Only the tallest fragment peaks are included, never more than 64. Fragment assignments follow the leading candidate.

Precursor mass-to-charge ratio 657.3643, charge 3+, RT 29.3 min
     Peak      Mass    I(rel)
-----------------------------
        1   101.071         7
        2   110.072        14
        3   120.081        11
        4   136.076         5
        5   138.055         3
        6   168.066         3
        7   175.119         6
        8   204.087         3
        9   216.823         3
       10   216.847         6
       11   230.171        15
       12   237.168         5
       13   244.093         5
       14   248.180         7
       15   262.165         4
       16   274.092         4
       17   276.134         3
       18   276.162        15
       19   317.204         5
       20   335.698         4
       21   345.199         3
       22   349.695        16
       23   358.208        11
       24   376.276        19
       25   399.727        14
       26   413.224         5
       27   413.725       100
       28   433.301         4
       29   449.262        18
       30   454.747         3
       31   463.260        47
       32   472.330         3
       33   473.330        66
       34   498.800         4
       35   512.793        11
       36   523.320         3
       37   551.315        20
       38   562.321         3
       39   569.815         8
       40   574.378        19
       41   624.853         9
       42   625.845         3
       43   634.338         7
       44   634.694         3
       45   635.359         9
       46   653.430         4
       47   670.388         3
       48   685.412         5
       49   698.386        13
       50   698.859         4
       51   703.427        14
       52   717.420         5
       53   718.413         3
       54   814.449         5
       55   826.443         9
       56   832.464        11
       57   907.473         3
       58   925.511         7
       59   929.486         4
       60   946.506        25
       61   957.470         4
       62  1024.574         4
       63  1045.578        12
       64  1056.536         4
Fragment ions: 376.276 [y1] | 473.330 [y2] | 237.168 [y2^2] | 574.378 [y3] | 703.427 [y4] | 832.464 [y5] | 946.506 [y6] | 1045.578 [y7] | 317.204 [b1] | 551.315 [b3] | 276.162 [b3^2] | 698.386 [b4] | 349.695 [b4^2] | 826.443 [b5] | 413.725 [b5^2] | 925.511 [b6] | 463.260 [b6^2] | 1024.574 [b7] | 512.793 [b7^2] | 569.815 [b8^2] | 634.338 [b9^2] | 698.859 [b10^2] | 685.412 [y4-H2O] | 814.449 [y5-H2O] | 929.486 [y6-NH3] | 454.747 [b6-NH3^2] | 523.320 [a3] | 670.388 [a4] | 244.093 [internal-NE] | 276.134 [internal-FQ] | 101.071 [immonium Q] | 110.072 [immonium H] | 120.081 [immonium F] | 230.171 [intact tag]
First choice: [+229.1629]-SPHFQVVNEETPK[+229.1629] (very strong, 99%)
Calculated monoisotopic mass: 1969.0675 Da; Share of listed intensity explained: 77%; Precursor neutral mass: 1969.071 Da

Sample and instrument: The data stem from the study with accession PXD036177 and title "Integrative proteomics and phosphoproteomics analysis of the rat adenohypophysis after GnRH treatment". This one is from Rattus norvegicus. Conditions of this sample: material: adenohypophysis; multiplexed conditions: negative control and GnRH (gonadorelin) treated. Protease: trypsin. Fragmentation: HCD; instrument: Q Exactive HF.